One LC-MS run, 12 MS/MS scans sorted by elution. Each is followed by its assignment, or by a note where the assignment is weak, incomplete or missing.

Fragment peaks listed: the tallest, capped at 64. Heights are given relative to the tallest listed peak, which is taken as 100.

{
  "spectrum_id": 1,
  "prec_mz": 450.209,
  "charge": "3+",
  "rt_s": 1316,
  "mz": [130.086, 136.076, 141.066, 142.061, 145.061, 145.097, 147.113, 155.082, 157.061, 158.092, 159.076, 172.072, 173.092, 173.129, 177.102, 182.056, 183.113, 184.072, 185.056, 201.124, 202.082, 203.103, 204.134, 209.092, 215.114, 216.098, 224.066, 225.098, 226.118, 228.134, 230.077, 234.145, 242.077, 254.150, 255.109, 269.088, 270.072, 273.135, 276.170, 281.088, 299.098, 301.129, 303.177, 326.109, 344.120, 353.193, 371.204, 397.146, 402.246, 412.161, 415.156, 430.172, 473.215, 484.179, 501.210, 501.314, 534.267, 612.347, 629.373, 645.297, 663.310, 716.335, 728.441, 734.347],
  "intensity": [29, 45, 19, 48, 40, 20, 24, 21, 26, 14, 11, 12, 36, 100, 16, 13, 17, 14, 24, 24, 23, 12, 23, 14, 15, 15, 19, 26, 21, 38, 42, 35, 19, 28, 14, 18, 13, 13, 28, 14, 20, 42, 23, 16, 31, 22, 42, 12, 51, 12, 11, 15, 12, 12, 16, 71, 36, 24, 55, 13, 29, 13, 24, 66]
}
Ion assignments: {"y1-NH3": 130.086, "imm Y": 136.076, "a1": 145.061, "y1": 147.113, "int(GGG)": 172.072, "y3-H2O^2+": 177.102, "a2": 202.082, "int(GAS)": 216.098, "b2": 230.077, "y2": 234.145, "b3-H2O": 269.088, "b4-H2O": 326.109, "b4": 344.120, "y3-H2O": 353.193, "y3": 371.204, "b5-H2O": 397.146, "int(EYH-H2O)": 412.161, "b5": 415.156, "int(EYH)": 430.172, "b6-H2O": 484.179, "int(AEYH)": 501.210, "y4": 534.267, "y5-H2O": 645.297, "y5": 663.310, "y6-H2O": 716.335, "y6": 734.347}
Rank 1: (+57.02)-DGGGASLAEYHSK
Conf.: moderate
Other possibilities: D(+57.02)GGGASLAEYHSK, very weak
Positional isomers that this scan does not fully resolve.

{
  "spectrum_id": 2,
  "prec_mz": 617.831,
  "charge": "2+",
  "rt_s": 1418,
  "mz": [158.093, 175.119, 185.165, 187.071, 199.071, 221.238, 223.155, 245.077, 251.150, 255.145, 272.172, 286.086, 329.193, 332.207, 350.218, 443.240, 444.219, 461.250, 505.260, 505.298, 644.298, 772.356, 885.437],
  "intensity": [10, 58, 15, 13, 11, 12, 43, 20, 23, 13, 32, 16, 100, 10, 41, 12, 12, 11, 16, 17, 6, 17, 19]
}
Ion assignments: {"y1-NH3": 158.093, "y1": 175.119, "a2": 185.165, "int(IH-CO)": 223.155, "int(EN(+0.98))": 245.077, "int(IH)": 251.150, "y2-NH3": 255.145, "y2": 272.172, "y3": 329.193, "b3-H2O": 332.207, "b3": 350.218, "y4": 444.219, "y6": 644.298, "y7": 772.356, "y8": 885.437}
Rank 1: VIHIQAEN(+0.98)GPR
Conf.: very strong

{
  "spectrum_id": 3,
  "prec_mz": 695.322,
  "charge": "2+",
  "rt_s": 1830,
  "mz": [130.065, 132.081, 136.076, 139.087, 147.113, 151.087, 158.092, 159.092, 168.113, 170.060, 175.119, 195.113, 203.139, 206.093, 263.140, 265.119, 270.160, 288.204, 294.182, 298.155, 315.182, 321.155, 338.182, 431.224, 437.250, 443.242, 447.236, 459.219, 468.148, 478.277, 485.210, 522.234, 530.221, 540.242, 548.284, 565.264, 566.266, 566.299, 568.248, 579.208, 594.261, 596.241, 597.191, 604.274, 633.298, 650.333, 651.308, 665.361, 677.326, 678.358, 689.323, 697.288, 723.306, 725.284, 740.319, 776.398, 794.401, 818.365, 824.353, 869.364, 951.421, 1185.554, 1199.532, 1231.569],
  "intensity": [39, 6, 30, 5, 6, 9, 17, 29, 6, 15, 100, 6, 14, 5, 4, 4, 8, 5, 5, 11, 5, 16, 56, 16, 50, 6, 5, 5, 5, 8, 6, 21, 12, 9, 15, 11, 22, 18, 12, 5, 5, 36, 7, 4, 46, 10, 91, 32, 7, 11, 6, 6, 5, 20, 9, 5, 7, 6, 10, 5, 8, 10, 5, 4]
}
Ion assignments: {"imm Y": 136.076, "y1-NH3": 158.092, "imm W": 159.092, "y1": 175.119, "int(VY)": 263.140, "b2-NH3": 298.155, "b2": 315.182, "y2-NH3": 321.155, "y2": 338.182, "y3": 437.250, "b3": 443.242, "int(WQE(+23.96))": 468.148, "y4-H2O": 548.284, "y4": 566.299, "a4": 568.248, "b4": 596.241, "int(WQE(+23.96)E)": 597.191, "y5": 665.361, "a5": 697.288, "b5": 725.284, "y6-H2O": 776.398, "y6": 794.401, "b6": 824.353}
Rank 1: KWQEEVEVYR and an aluminium ion in place of three protons (+23.958 Da), position not fixed by the fragments
Conf.: strong

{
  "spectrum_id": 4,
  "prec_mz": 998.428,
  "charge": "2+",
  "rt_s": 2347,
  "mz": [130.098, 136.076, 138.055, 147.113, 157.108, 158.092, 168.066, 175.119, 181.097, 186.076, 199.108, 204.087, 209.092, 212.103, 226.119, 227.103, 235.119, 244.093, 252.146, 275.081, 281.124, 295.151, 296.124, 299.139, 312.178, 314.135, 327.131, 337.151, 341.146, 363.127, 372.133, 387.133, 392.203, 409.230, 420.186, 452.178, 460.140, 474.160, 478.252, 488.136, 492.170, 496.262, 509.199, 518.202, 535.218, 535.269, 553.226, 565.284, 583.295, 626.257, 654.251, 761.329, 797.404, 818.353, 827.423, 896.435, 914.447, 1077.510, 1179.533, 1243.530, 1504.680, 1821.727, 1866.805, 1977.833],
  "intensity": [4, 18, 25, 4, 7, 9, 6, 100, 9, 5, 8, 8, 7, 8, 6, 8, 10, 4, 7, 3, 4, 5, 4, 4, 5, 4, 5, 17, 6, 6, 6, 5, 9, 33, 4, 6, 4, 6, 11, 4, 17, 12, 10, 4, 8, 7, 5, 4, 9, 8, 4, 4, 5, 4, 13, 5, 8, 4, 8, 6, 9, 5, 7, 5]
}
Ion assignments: {"imm Y": 136.076, "y1-H2O": 157.108, "y1-NH3": 158.092, "y1": 175.119, "a2": 199.108, "b2-H2O": 209.092, "int(PQ)": 226.119, "b2": 227.103, "int(PH)": 235.119, "y2-NH3": 295.151, "int(YY-CO)": 299.139, "y2": 312.178, "int(YY)": 327.131, "b3-H2O": 337.151, "int(PQD(+21.98))": 363.127, "y3-NH3": 392.203, "y3": 409.230, "b4-H2O": 474.160, "y4-H2O": 478.252, "b4": 492.170, "y4": 496.262, "y5-H2O": 565.284, "y5": 583.295, "y7": 827.423, "y8-H2O": 896.435, "y8": 914.447, "y9": 1077.510, "y12": 1504.680, "b15": 1821.727, "y15": 1866.805}
Rank 1: EPQDTYYYSPFSSPHR, carrying a sodium ion in place of a proton (+21.982 Da) at an undetermined site
Conf.: strong

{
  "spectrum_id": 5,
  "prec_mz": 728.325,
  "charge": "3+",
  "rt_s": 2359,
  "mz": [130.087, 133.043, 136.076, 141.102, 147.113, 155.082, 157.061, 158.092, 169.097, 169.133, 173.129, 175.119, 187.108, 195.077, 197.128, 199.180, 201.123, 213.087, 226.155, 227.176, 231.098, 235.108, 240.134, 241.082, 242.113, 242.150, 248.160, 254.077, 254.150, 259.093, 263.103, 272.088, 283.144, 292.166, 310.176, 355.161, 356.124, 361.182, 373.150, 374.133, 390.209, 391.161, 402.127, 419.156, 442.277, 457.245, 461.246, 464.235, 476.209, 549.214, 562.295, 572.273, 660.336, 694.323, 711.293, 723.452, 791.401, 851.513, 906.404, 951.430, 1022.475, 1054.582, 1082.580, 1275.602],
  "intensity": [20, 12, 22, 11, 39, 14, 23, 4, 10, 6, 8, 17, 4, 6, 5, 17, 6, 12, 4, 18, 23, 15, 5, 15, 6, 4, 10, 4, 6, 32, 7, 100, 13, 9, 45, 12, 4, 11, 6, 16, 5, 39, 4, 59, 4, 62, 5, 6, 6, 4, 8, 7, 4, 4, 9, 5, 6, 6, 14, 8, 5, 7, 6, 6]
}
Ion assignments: {"imm C(cam)": 133.043, "y1-NH3": 158.092, "y1": 175.119, "y4": 390.209, "y5": 461.246, "y6": 562.295, "y8": 791.401, "y9": 951.430, "y10": 1022.475, "y13": 1275.602}
Rank 1: QC(+57.02)APGSC(+57.02)FPGVAC(+57.02)TQTASGAR
Conf.: moderate

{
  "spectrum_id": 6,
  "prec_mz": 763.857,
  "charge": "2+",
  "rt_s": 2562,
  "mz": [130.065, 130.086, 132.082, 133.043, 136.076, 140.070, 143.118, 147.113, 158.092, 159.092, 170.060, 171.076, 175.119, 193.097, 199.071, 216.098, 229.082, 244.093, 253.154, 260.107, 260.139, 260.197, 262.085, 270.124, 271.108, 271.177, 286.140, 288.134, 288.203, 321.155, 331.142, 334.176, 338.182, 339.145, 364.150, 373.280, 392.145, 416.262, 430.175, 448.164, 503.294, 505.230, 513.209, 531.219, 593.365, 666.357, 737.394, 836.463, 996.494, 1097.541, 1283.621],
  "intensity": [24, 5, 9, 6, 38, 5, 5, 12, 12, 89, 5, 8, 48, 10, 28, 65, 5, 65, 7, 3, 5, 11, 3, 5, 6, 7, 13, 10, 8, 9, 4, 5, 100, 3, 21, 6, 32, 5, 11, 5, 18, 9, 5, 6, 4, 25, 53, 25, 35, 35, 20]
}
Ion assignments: {"imm C(cam)": 133.043, "imm Y": 136.076, "y1-NH3": 158.092, "imm W": 159.092, "y1": 175.119, "a2": 216.098, "b2": 244.093, "int(C(+57.02)V)": 260.107, "int(WT-CO)": 260.139, "int(TC(+57.02))": 262.085, "int(WT-H2O)": 270.124, "y2-NH3": 271.177, "int(WT)": 288.134, "y2": 288.203, "int(C(+57.02)VA)": 331.142, "int(VAY)": 334.176, "y3": 416.262, "b3": 430.175, "int(WTC(+57.02))": 448.164, "y4": 503.294, "b4-H2O": 513.209, "b4": 531.219, "y5": 666.357, "y6": 737.394, "y7": 836.463, "y8": 996.494, "y9": 1097.541, "y10": 1283.621}
Rank 1: (+57.02)-GEWTC(+57.02)VAYSQLR
Conf.: moderate

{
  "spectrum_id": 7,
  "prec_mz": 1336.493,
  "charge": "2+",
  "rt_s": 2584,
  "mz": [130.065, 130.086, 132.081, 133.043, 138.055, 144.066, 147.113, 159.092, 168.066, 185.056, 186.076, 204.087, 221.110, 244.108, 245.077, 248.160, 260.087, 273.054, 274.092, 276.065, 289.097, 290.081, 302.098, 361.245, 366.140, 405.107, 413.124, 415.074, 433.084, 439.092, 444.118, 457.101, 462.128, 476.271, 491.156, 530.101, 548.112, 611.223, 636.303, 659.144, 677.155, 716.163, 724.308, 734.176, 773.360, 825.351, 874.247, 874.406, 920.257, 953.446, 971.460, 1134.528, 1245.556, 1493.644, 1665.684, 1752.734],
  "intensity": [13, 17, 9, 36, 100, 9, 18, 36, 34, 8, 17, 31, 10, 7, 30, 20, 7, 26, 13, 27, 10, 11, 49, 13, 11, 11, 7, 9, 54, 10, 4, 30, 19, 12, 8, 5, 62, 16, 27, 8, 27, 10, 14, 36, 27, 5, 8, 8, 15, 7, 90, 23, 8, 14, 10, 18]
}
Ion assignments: {"y1-NH3": 130.086, "imm C(cam)": 133.043, "y1": 147.113, "imm W": 159.092, "int(GW)": 244.108, "int(DE)": 245.077, "y2": 248.160, "int(SGD)": 260.087, "b2": 273.054, "int(C(+57.02)D)": 276.065, "int(C(+57.02)Q)": 289.097, "int(EC(+57.02))": 290.081, "int(DEG)": 302.098, "y3": 361.245, "int(EC(+57.02)D)": 405.107, "int(HC(+57.02)D)": 413.124, "b3-H2O": 415.074, "b3": 433.084, "int(C(+57.02)DEG)": 462.128, "y4": 476.271, "b4-H2O": 530.101, "b4": 548.112, "int(PTHC(+57.02)D)": 611.223, "y5": 636.303, "b5-H2O": 659.144, "b5": 677.155, "b6-H2O": 716.163, "int(PTHC(+57.02)DL)": 724.308, "b6": 734.176, "y6": 773.360, "y7": 874.406, "b7": 920.257, "y8-H2O": 953.446, "y8": 971.460, "y9": 1134.528, "y10-NH3": 1245.556, "y12": 1493.644, "y15": 1752.734}
Rank 1: C(+39.99)EC(+57.02)DEGWSGDAC(+57.02)QYPTHC(+57.02)DLTK
Conf.: moderate

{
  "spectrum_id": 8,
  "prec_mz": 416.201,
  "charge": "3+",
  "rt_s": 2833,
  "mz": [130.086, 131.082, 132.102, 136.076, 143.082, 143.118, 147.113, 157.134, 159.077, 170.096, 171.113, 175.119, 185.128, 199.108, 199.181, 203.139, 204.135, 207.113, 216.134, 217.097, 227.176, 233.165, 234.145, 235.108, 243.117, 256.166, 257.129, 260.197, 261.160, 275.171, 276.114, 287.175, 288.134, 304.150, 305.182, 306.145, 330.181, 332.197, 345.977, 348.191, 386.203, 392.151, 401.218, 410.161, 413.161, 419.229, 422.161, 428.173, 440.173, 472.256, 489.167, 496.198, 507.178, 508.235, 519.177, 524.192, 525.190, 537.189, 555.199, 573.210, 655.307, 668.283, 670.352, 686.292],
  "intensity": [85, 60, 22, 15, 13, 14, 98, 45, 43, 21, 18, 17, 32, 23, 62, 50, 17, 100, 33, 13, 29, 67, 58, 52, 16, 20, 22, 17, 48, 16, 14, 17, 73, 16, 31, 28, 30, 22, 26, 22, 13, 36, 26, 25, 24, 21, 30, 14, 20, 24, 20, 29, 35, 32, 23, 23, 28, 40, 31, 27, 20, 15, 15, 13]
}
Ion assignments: {"y1-NH3": 130.086, "a2": 131.082, "y1": 147.113, "b2": 159.077, "y2-H2O": 216.134, "y2": 234.145, "int(LAA)": 256.166, "y3-H2O": 287.175, "b3-H2O": 288.134, "y3": 305.182, "b3": 306.145, "int(SFL-H2O)": 330.181, "int(FLA)": 332.197, "int(SFL)": 348.191, "b4-H2O": 401.218, "b4": 419.229, "y4-H2O": 440.173, "b5-H2O": 472.256, "y5-H2O": 555.199, "y5": 573.210, "y6-H2O": 668.283, "y6": 686.292}
Rank 1: ASFLAAIDEASK and an aluminium ion in place of three protons (+23.958 Da), position not fixed by the fragments
Conf.: strong

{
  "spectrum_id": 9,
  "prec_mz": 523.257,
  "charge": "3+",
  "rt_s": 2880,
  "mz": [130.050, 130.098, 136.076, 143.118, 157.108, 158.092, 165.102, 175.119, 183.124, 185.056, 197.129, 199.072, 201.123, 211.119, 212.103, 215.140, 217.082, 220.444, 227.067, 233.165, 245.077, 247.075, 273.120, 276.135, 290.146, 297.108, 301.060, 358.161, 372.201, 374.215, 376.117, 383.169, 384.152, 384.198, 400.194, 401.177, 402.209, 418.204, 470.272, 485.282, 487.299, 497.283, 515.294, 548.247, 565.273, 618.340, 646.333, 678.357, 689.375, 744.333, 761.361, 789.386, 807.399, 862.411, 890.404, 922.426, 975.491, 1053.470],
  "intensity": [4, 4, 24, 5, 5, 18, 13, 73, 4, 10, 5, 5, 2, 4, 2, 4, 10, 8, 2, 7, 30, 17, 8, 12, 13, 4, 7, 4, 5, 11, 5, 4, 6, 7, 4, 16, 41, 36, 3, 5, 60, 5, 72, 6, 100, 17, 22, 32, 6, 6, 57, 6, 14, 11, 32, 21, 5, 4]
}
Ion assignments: {"y1-H2O": 157.108, "b3^2+": 158.092, "y1": 175.119, "int(SI)": 201.123, "b2-NH3": 211.119, "int(DE-CO)": 217.082, "int(DE-H2O)": 227.067, "int(DE)": 245.077, "int(MD)": 247.075, "y2-NH3": 273.120, "int(FQ)": 276.135, "y2": 290.146, "int(DEL)": 358.161, "a4": 374.215, "int(MDE)": 376.117, "b4-H2O": 384.198, "y3-H2O": 400.194, "y3-NH3": 401.177, "b4": 402.209, "y3": 418.204, "a5": 487.299, "b5-H2O": 497.283, "b5": 515.294, "y4-NH3": 548.247, "y4": 565.273, "a6": 618.340, "b6": 646.333, "y5": 678.357, "b7-NH3": 744.333, "b7": 761.361, "y6-H2O": 789.386, "y6": 807.399, "a8": 862.411, "b8": 890.404, "y7": 922.426, "y8": 1053.470}
Rank 1: RASSIMDELFQDR
Conf.: very strong

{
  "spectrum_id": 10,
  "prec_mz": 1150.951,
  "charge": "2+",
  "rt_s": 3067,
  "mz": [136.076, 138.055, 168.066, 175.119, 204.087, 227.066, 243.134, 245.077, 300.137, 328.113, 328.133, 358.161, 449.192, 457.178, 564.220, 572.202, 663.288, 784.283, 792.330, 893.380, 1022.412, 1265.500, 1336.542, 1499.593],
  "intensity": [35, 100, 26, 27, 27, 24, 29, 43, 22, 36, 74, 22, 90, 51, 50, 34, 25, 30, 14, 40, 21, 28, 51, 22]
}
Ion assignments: {"imm Y": 136.076, "y1": 175.119, "int(ED-H2O)": 227.066, "int(LE)": 243.134, "int(ED)": 245.077, "a3": 300.137, "b3": 328.133, "int(LED)": 358.161, "y3": 449.192, "b4": 457.178, "y4": 564.220, "b5": 572.202, "y5": 663.288, "b7-H2O": 784.283, "y6": 792.330, "y7": 893.380, "y8": 1022.412, "y11": 1265.500, "y12": 1336.542, "y13": 1499.593}
Rank 1: C(+39.99)ALEDETYADGAETEVDC(+57.02)NR
Conf.: moderate

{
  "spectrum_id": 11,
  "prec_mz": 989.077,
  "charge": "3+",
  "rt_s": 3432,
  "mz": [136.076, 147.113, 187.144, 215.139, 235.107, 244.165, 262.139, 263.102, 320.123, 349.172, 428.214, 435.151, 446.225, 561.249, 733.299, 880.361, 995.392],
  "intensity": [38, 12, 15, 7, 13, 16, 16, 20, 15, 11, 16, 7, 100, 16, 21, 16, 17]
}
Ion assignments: {"imm Y": 136.076, "y1": 147.113, "y2": 262.139, "y3": 349.172, "y4-H2O": 428.214, "y4": 446.225}
Rank 1: SN(+0.98)SSYLGSDEM(+15.99)GSGDELPC(+57.02)DMRIPSDK picked at isotope +1
Conf.: weak

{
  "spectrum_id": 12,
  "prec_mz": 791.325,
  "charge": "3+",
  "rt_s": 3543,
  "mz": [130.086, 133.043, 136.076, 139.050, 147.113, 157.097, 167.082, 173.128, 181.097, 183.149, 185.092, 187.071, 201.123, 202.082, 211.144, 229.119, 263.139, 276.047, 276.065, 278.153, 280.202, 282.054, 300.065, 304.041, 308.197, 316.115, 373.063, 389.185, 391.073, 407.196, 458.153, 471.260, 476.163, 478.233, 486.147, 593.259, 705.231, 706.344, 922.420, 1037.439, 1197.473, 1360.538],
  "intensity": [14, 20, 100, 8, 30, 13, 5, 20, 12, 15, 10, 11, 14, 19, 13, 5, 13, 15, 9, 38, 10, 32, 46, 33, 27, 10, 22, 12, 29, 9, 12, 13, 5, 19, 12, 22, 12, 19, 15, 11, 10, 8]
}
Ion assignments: {"y1-NH3": 130.086, "imm C(cam)": 133.043, "imm Y": 136.076, "y1": 147.113, "int(SP-CO)": 157.097, "int(SP-H2O)": 167.082, "int(SI-CO)": 173.128, "int(PL-CO)": 183.149, "int(SP)": 185.092, "int(DA)": 187.071, "int(SI)": 201.123, "int(NS)": 202.082, "int(PL)": 211.144, "int(ID)": 229.119, "a2": 276.047, "int(C(+57.02)D)": 276.065, "y2": 278.153, "b2": 304.041, "int(PPL)": 308.197, "int(DAE)": 316.115, "b3-H2O": 373.063, "y3-H2O": 389.185, "b3": 391.073, "y3": 407.196, "int(PPLY)": 471.260, "y4": 478.233, "b4-H2O": 486.147, "y5": 593.259, "b6": 705.231, "y6": 706.344, "y8": 922.420, "y9": 1037.439, "y10": 1197.473, "y11": 1360.538}
Rank 1: C(+39.99)C(+57.02)SINSPPLYC(+57.02)DSEIDAEMK
Conf.: strong

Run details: This one is from Equus caballus. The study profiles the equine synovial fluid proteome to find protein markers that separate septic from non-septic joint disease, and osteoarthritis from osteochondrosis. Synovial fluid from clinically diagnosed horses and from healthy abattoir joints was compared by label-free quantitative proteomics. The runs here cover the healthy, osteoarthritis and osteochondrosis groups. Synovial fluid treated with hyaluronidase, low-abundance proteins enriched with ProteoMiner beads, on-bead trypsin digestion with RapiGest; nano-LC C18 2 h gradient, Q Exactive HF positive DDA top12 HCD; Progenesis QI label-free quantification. Experimental condition: material: synovial fluid; health: healthy; collection: post mortem, abattoir; extract: ProteoMiner low-abundance protein enrichment, on-bead tryptic digest. Peptides were produced with trypsin as the protease.